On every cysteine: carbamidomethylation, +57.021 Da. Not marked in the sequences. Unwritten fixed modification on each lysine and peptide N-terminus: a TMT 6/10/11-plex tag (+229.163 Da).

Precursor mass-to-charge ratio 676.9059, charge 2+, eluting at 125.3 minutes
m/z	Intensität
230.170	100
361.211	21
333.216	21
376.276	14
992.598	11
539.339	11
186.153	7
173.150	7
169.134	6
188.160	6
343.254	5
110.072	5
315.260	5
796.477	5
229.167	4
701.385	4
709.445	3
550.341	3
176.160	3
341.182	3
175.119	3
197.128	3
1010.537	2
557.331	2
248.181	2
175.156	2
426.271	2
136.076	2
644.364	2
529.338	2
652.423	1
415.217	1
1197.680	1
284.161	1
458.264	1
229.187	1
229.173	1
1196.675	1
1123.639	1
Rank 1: MPVSGIYK
Confidence: very high
Mods: only the fixed ones
Molecular formula: C57[13C]8H107N11[15N]2O15S
Error: +2.4 ppm
Peak labels:
376.276,y(1)
539.339,y(2)
652.423,y(3)
709.445,y(4)
796.477,y(5)
992.598,y(7)
361.211,b(1)
458.264,b(2)
557.331,b(3)
644.364,b(4)
701.385,b(5)
333.216,a(1)
529.338,a(3)
284.161,int. PVS
341.182,int. PVSG
136.076,imm Y
230.170,whole tag

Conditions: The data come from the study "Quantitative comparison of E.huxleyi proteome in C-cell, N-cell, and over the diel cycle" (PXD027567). The sample was prepared from Emiliania huxleyi. Proteolysis was carried out with trypsin. The mass spectrometer used was Q Exactive HF, with HCD as the fragmentation method.